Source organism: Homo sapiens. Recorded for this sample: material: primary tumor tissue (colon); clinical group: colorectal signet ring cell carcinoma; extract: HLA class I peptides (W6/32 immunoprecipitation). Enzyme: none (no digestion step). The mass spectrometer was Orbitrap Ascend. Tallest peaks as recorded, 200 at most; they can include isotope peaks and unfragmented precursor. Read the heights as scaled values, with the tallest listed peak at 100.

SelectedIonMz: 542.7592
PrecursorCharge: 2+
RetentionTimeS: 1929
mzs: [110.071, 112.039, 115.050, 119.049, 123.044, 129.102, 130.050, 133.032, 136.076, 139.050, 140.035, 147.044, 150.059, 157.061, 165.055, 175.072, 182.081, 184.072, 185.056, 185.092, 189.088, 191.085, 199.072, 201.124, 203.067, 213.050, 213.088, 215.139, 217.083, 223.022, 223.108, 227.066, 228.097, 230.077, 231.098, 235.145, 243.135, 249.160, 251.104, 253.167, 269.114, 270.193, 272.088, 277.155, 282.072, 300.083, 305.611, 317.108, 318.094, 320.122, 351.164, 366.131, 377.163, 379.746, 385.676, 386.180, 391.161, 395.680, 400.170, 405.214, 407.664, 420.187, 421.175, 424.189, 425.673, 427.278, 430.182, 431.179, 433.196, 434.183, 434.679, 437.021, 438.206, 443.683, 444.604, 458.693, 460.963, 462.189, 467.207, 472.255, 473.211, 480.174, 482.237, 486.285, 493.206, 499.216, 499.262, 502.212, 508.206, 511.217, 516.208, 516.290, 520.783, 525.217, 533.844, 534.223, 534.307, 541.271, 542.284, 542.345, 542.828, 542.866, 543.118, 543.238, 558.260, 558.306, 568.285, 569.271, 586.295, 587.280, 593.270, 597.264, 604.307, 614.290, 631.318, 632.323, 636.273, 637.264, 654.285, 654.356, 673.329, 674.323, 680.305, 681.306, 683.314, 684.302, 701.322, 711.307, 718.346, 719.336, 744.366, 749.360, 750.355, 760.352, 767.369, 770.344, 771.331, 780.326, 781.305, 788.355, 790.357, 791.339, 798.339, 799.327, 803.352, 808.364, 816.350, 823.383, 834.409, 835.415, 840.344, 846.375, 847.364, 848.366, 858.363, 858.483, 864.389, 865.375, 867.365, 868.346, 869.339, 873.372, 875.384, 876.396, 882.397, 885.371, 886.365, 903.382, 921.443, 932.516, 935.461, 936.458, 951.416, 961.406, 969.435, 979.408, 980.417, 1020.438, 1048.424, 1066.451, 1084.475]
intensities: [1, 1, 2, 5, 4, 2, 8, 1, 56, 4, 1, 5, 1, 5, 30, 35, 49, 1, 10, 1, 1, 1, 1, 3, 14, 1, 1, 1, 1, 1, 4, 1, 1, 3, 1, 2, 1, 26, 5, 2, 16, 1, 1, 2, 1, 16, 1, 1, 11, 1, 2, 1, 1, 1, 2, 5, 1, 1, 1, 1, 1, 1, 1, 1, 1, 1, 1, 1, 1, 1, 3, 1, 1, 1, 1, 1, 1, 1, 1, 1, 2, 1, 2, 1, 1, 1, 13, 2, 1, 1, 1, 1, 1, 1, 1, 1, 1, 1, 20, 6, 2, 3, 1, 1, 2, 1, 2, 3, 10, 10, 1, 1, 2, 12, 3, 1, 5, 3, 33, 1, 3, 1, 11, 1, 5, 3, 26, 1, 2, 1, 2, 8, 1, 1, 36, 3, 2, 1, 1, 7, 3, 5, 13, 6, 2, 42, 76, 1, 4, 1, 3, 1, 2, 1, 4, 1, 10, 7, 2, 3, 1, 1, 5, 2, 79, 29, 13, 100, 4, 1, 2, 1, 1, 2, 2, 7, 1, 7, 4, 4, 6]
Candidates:
  YIQSRADTM | firm
PTMs: none; Theoretical neutral mass: 1083.5019 Da; Matched intensity: 15%; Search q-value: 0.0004; From protein: Syntaxin-5 (STX5, Q13190); Position in protein: 265-273; Organism: Homo sapiens
Fragment matches: 150.059 y1, 251.104 y2, 366.131 y3, 593.270 y5, 680.305 y6, 808.364 y7, 921.443 y8, 277.155 b2, 405.214 b3, 834.409 b7, 935.461 b8, 790.357 y7-H2O, 791.339 y7-NH3, 395.680 y7-H2O++, 631.318 b5-NH3, 249.160 a2, 136.076 imm(Y), 632.323 b5-NH3 M+1, 681.306 y6 M+1, 835.415 b7 M+1, 936.458 b8 M+1
Probable second peptide in the scan: DSDLRNDSY [z=2] - 182.081 y1, 203.067 b2, 269.114 y2, 318.094 b3, 431.179 b4, 587.280 b5, 654.285 y5, 701.322 b6, 767.369 y6, 816.350 b7, 882.397 y7, 903.382 b8, 969.435 y8